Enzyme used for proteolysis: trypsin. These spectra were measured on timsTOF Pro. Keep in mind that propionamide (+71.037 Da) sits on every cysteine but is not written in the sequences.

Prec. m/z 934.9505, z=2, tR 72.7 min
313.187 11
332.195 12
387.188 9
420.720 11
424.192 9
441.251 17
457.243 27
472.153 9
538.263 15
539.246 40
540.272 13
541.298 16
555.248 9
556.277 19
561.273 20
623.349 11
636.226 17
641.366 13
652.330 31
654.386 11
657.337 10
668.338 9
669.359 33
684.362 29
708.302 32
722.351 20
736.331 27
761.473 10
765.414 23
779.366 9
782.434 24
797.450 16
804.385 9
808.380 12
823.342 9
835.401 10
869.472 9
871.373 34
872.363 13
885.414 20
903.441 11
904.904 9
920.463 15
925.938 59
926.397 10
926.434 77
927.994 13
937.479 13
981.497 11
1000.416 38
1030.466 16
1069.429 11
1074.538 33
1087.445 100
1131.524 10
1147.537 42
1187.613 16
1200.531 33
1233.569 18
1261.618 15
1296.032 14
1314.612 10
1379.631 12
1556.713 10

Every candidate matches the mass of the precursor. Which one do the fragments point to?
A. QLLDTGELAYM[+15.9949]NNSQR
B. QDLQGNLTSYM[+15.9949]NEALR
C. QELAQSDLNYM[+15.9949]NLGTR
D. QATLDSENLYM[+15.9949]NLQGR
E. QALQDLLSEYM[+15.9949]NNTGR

E: QALQDLLSEYM[+15.9949]NNTGR. Matched b and y ions stand at 0 for A, 0 for B, 1 for C, 1 for D and 14 for E.

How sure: 0.99
Fragment annotation:
313.187  b3
441.251  b4
538.263  b5-H2O
539.246  b5-NH3
556.277  b5
561.273  y5
641.366  a6
652.330  b6-NH3
669.359  b6
708.302  y6
765.414  b7-NH3
782.434  b7
835.401  y14++
869.472  b8
871.373  y7
925.938  p-H2O++
926.434  p-NH3++
981.497  b9-NH3
1000.416  y8
1069.429  y9-H2O
1087.445  y9
1200.531  y10
1556.713  y13